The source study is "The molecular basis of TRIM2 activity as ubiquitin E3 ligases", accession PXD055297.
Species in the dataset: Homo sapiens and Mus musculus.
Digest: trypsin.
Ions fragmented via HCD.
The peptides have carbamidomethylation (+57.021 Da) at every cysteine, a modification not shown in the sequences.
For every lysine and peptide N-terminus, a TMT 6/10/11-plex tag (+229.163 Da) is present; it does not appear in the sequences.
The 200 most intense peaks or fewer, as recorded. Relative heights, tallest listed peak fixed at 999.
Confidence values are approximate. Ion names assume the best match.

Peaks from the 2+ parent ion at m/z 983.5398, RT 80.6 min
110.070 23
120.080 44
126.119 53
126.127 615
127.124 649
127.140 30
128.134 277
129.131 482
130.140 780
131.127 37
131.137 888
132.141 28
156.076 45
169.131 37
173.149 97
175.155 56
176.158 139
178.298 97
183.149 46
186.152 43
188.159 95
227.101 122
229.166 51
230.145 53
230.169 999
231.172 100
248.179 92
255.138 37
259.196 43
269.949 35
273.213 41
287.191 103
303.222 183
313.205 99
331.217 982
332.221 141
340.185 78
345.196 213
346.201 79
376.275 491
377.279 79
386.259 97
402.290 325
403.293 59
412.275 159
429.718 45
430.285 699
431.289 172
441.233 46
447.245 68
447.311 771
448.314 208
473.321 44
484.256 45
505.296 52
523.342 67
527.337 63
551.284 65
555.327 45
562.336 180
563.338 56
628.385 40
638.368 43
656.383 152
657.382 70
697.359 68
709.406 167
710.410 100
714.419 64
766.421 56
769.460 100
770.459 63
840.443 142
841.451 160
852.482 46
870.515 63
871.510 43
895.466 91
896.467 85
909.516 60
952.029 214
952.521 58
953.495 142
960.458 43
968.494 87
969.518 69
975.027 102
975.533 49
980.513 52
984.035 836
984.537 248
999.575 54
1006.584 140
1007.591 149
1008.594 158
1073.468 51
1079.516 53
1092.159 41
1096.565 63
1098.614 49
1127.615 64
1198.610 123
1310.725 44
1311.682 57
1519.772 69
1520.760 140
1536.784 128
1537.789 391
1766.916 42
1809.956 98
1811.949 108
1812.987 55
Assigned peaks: 376.275: y1+ +K | 447.311: y2+ +A | 562.336: y3+ +D | 709.406: y4+ +F | 840.443: y5+ +M | 968.494: y6+ +Q | 1096.565: y7+ +Q | 1536.784: y11+ | 331.217: b1+ +T | 430.285: b2+ +V | 527.337: b3+ +P | 656.383: b4+ +E | 769.460: b5+ +L | 870.515: b6+ +T | 1519.772: b11+ | 412.275: b2-H2O+ | 638.368: b4-H2O+ | 303.222: a1+ | 402.290: a2+ | 628.385: a4+ | 975.027: parent-NH3++ | 227.101: int. PE | 340.185: int. PEL | 441.233: int. PELT | 120.080: immonium F | 230.169: whole tag | 126.119: reporter | 126.127: reporter | 127.124: reporter | 128.134: reporter | 129.131: reporter | 130.140: reporter | 131.137: reporter | 132.141: reporter iso1 | 231.172: whole tag iso1 | 332.221: b1+ iso1 | 377.279: y1+ iso1 | 403.293: a2+ iso1 | 431.289: b2+ iso1 | 448.314: y2+ iso1 | 563.338: y3+ iso1 | 657.382: b4+ iso1 | 710.410: y4+ iso1 | 770.459: b5+ iso1 | 975.533: parent-NH3++ iso1
ID: TVPELTQQMFDAK
Posterior probability: 99%
PTMs: only the fixed ones; Elemental formula: C82[13C]8H146N18[15N]2O26S; Precursor mass error: +0.2 ppm; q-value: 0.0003; Measured neutral mass: 1965.065 Da; Peptide ends: one end was not made by the enzyme; Order not shown by the fragments: none